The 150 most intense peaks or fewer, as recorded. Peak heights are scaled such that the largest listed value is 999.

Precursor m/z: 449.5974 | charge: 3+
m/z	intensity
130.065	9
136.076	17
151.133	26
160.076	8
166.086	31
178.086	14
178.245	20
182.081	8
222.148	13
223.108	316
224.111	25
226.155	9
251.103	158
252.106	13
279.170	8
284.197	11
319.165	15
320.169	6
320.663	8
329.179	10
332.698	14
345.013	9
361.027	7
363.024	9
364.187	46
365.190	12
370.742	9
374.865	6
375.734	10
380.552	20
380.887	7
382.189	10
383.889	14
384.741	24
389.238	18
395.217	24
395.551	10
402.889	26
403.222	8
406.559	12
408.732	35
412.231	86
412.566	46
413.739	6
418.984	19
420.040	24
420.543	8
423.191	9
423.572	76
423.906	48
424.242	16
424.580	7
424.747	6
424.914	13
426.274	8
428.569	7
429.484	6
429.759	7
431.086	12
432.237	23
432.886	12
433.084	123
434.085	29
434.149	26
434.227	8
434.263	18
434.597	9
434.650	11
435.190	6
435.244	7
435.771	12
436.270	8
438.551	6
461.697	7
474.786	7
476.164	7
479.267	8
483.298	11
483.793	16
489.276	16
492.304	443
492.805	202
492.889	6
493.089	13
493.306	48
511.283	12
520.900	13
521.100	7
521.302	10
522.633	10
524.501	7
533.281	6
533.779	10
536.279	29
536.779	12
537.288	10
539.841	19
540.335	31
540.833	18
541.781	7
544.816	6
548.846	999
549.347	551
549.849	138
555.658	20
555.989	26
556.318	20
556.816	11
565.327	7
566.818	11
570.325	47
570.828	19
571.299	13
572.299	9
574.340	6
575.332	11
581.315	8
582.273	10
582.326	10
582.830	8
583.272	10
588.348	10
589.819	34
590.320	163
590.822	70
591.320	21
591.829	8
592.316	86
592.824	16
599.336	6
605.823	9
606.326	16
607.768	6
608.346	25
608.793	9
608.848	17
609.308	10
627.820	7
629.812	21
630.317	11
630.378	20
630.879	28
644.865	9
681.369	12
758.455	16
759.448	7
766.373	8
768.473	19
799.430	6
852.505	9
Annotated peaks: {"489.276": "y4", "588.348": "y5 +V", "758.455": "y7 +GL", "492.304": "y9 2+ +PK", "548.846": "y10 2+ +I", "630.378": "y11 2+ +Y", "251.103": "b2 +SY", "364.187": "b3 +I", "759.448": "b7", "429.759": "b8 2+ +V", "608.346": "b11 2+ +RNS", "483.298": "y9-H2O 2+", "483.793": "y9-NH3 2+", "539.841": "y10-H2O 2+", "540.335": "y10-NH3 2+", "599.336": "b11-H2O 2+", "223.108": "a2", "226.155": "PK internal", "136.076": "imm(Y)", "224.111": "a2 13C", "252.106": "b2 13C", "365.190": "b3 13C", "492.805": "y9 2+ 13C", "493.306": "y9 2+ 13C2", "540.833": "y10-NH3 2+ 13C", "549.347": "y10 2+ 13C", "549.849": "y10 2+ 13C2", "608.848": "b11 2+ 13C", "630.879": "y11 2+ 13C"}
Peptide: SYIPKGLVRNSI (0.99)
Formula: C61H103N17O17
Precursor error: -1.0 ppm
Cleavages seen: 7 of 11
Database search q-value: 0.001
Protein's organism: Homo sapiens
Order not shown by the fragments: P4-K5, G6-L7, R9-S11

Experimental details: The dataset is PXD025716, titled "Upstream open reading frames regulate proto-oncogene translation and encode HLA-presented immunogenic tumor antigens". The sample analysed here came from Homo sapiens. No protease was used to prepare these peptides. Precursor fragmentation: CID.